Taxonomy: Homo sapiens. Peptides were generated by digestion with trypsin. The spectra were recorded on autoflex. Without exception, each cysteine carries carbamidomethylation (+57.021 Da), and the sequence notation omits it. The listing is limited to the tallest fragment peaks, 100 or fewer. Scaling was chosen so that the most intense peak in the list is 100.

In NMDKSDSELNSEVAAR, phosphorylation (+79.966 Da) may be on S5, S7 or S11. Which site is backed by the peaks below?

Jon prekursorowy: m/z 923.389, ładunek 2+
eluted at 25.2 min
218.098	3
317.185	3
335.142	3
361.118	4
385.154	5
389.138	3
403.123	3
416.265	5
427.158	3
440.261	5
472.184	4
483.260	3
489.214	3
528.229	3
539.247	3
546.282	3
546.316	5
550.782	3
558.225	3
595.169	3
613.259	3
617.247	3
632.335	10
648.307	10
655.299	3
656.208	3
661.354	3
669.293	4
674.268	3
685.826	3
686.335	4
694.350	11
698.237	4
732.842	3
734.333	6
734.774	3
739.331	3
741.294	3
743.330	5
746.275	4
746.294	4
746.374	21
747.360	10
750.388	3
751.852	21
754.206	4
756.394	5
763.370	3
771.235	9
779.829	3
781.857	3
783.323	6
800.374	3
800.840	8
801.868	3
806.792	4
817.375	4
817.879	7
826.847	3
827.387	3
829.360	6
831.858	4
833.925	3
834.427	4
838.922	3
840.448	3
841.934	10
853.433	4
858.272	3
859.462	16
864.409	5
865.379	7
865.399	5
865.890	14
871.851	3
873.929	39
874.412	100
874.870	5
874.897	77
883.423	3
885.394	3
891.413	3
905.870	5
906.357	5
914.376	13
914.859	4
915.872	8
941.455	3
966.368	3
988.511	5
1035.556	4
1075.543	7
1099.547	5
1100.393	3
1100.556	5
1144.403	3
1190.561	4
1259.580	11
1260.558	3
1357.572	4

A modification at S5 accounts for b6 at 771.235, y10 at 1075.543 and y11 at 1190.561, whereas one at S7 does not. The signal assigned to y6 at 632.335, y7 at 746.374 and y8 at 859.462 is compatible with S5 and not with S11. The modification sits at S5, so the peptide is NMDKS[Phospho]DSELNSEVAAR.

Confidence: 99%
Peaks accounted for: y4 at 416.265, y6 at 632.335, y7 at 746.374, y8 at 859.462, y9 at 988.511, y10 at 1075.543, y11 at 1190.561, y12 at 1357.572, y13^2+ at 743.330, y14^2+ at 800.840, b3 at 361.118, b4 at 489.214, b5 at 656.208, b6 at 771.235, b7 at 858.272, b9 at 1100.393, y12-H3PO4 at 1259.580, y13-H3PO4^2+ at 694.350, y13-H2O^2+ at 734.333, y14-H3PO4^2+ at 751.852, y15-H3PO4^2+ at 817.375, b4-NH3 at 472.184, b5-H3PO4 at 558.225, b6-NH3 at 754.206, a2 at 218.098, p-H3PO4^2+ at 874.412, p-H2O^2+ at 914.376, p-NH3^2+ at 914.859